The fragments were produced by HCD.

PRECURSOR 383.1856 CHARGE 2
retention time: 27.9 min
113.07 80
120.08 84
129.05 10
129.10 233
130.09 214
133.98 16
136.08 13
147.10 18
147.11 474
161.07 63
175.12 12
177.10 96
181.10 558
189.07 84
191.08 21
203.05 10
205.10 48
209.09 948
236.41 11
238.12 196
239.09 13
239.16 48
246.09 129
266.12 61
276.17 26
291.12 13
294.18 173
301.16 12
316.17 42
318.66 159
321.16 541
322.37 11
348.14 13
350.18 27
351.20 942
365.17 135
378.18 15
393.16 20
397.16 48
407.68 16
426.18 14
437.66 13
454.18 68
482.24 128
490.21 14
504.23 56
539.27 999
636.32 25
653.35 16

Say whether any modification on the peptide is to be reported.
No modification to report.

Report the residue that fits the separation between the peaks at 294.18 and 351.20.
The two peaks differ by 57.02; this matches glycine (G), residue mass 57.02.

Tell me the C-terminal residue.
K, that is, lysine.

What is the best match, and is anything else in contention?
EPGMGFK (0.99)

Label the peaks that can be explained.
120.08 = imm. F, 129.10 = y1-H2O, 130.09 = y1-NH3, 147.11 = y1, 161.07 = GM-CO internal, 177.10 = GF-CO internal, 189.07 = GM internal, 205.10 = GF internal, 209.09 = b2-H2O, 246.09 = GMG internal, 266.12 = b3-H2O, 276.17 = y2-H2O, 294.18 = y2, 318.66 = y6²⁺, 351.20 = y3, 393.16 = GMGF internal, 397.16 = b4-H2O, 454.18 = b5-H2O, 482.24 = y4, 490.21 = PGMGF internal, 539.27 = y5, 636.32 = y6